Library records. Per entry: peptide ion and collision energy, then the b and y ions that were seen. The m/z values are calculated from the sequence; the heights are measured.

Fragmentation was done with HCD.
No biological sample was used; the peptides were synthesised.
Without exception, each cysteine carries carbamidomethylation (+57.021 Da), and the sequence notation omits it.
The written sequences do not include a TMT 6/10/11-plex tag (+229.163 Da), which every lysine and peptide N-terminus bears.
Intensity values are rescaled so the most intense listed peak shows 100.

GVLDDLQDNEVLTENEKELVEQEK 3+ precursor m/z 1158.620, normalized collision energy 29
m/z 287.192 (12) "b1"
m/z 376.276 (47) "y1"
m/z 386.260 (33) "b2"
m/z 499.344 (27) "b3"
m/z 505.318 (18) "y2"
m/z 614.371 (79) "b4"
m/z 633.377 (33) "y3"
m/z 729.398 (100) "b5"
m/z 730.940 (36) "y8 2+"
m/z 762.419 (49) "y4"
m/z 795.461 (17) "y9 2+"
m/z 842.482 (26) "b6"
m/z 852.483 (40) "y10 2+"
m/z 861.488 (28) "y5"
m/z 917.004 (14) "y11 2+"
m/z 967.528 (30) "y12 2+"
m/z 970.541 (27) "b7"
m/z 974.572 (28) "y6"
m/z 1024.070 (28) "y13 2+"
m/z 1073.604 (31) "y14 2+"
m/z 1085.568 (77) "b8"
m/z 1103.615 (23) "y7"
m/z 1138.125 (6) "y15 2+"
m/z 1186.123 (17) "b17 2+"
m/z 1195.147 (76) "y16 2+"
m/z 1199.611 (11) "b9"
m/z 1250.645 (32) "b18 2+"
m/z 1252.660 (21) "y17 2+"
m/z 1307.187 (32) "b19 2+"
m/z 1316.690 (15) "y18 2+"
m/z 1328.653 (28) "b10"
m/z 1356.721 (32) "b20 2+"
m/z 1373.232 (53) "y19 2+"
m/z 1421.242 (24) "b21 2+"
m/z 1427.722 (28) "b11"
m/z 1430.745 (53) "y20 2+"
m/z 1460.872 (11) "y8"
m/z 1485.271 (9) "b22 2+"
m/z 1540.806 (18) "b12"
m/z 1544.801 (17) "y22 2+"
m/z 1549.793 (21) "b23 2+"
m/z 1589.915 (6) "y9"
m/z 1594.335 (5) "y23 2+"
m/z 1641.853 (7) "b13"
m/z 1703.958 (11) "y10"
m/z 1770.896 (9) "b14"
m/z 1833.001 (5) "y11"
m/z 1934.048 (8) "y12"

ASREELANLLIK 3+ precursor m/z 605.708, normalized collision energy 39
m/z 245.184 (1) "y2 2+"
m/z 272.674 (6) "b3 2+"
m/z 301.207 (3) "b1"
m/z 337.195 (6) "b4 2+"
m/z 376.276 (89) "y1"
m/z 401.716 (39) "b5 2+"
m/z 458.258 (13) "b6 2+"
m/z 489.360 (98) "y2"
m/z 493.777 (18) "b7 2+"
m/z 544.340 (1) "b3"
m/z 550.799 (100) "b8 2+"
m/z 602.444 (62) "y3"
m/z 607.341 (72) "b9 2+"
m/z 663.883 (50) "b10 2+"
m/z 673.383 (2) "b4"
m/z 715.528 (14) "y4"
m/z 720.425 (10) "b11 2+"
m/z 757.959 (2) "y11 2+"
m/z 802.426 (4) "b5"
m/z 900.608 (5) "y6"
m/z 915.510 (3) "b6"
m/z 986.547 (3) "b7"
m/z 1013.692 (3) "y7"
m/z 1100.590 (11) "b8"
m/z 1213.674 (4) "b9"
m/z 1326.758 (4) "b10"

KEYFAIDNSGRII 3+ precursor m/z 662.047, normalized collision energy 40
m/z 132.102 (5) "y1"
m/z 245.186 (9) "y2"
m/z 294.218 (15) "b1 2+"
m/z 358.739 (100) "b2 2+"
m/z 401.287 (4) "y3"
m/z 440.271 (77) "b3 2+"
m/z 458.309 (7) "y4"
m/z 513.805 (85) "b4 2+"
m/z 545.341 (12) "y5"
m/z 549.323 (90) "b5 2+"
m/z 587.428 (6) "b1"
m/z 605.865 (27) "b6 2+"
m/z 659.383 (89) "y6"
m/z 663.379 (76) "b7 2+"
m/z 716.471 (7) "b2"
m/z 720.400 (18) "b8 2+"
m/z 763.916 (4) "b9 2+"
m/z 774.410 (30) "y7"
m/z 792.427 (13) "b10 2+"
m/z 870.478 (4) "b11 2+"
m/z 879.534 (5) "b3"
m/z 887.495 (15) "y8"
m/z 958.532 (17) "y9"
m/z 1026.602 (6) "b4"
m/z 1097.640 (7) "b5"
m/z 1105.600 (12) "y10"
m/z 1210.724 (1) "b6"
m/z 1268.663 (7) "y11"
m/z 1397.706 (4) "y12"

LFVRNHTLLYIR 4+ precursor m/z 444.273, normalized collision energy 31
m/z 175.119 (20) "y1"
m/z 226.137 (2) "y3 2+"
m/z 282.679 (2) "y4 2+"
m/z 288.203 (19) "y2"
m/z 332.870 (16) "b6 3+"
m/z 343.254 (5) "b1"
m/z 366.552 (19) "b7 3+"
m/z 373.250 (6) "b4 2+"
m/z 404.247 (3) "b8 3+"
m/z 430.271 (25) "b5 2+"
m/z 451.266 (77) "y3"
m/z 498.801 (73) "b6 2+"
m/z 549.325 (23) "b7 2+"
m/z 564.350 (100) "y4"
m/z 589.391 (2) "b3"
m/z 605.867 (21) "b8 2+"
m/z 662.409 (5) "b9 2+"
m/z 677.434 (29) "y5"
m/z 716.415 (1) "y11 2+"
m/z 778.482 (4) "y6"
m/z 859.535 (2) "b5"

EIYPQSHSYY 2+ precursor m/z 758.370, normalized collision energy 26
m/z 182.081 (1) "y1"
m/z 345.145 (2) "y2"
m/z 359.213 (8) "b1"
m/z 432.177 (2) "y3"
m/z 472.297 (13) "b2"
m/z 542.785 (44) "b7 2+"
m/z 569.235 (13) "y4"
m/z 586.301 (100) "b8 2+"
m/z 635.360 (49) "b3"
m/z 656.267 (10) "y5"
m/z 667.833 (37) "b9 2+"
m/z 732.413 (3) "b4"
m/z 860.472 (38) "b5"
m/z 881.379 (13) "y7"
m/z 947.504 (53) "b6"
m/z 1044.442 (4) "y8"
m/z 1084.562 (9) "b7"
m/z 1157.526 (2) "y9"

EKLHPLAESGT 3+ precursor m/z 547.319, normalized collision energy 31
m/z 120.066 (10) "y1"
m/z 177.087 (6) "y2"
m/z 264.119 (3) "y3"
m/z 393.162 (2) "y4"
m/z 415.281 (6) "b3 2+"
m/z 464.199 (2) "y5"
m/z 483.810 (100) "b4 2+"
m/z 532.337 (8) "b5 2+"
m/z 588.879 (32) "b6 2+"
m/z 624.397 (26) "b7 2+"
m/z 674.336 (7) "y7"
m/z 688.919 (37) "b8 2+"
m/z 732.435 (11) "b9 2+"
m/z 760.945 (11) "b10 2+"
m/z 829.555 (2) "b3"
m/z 966.614 (6) "b4"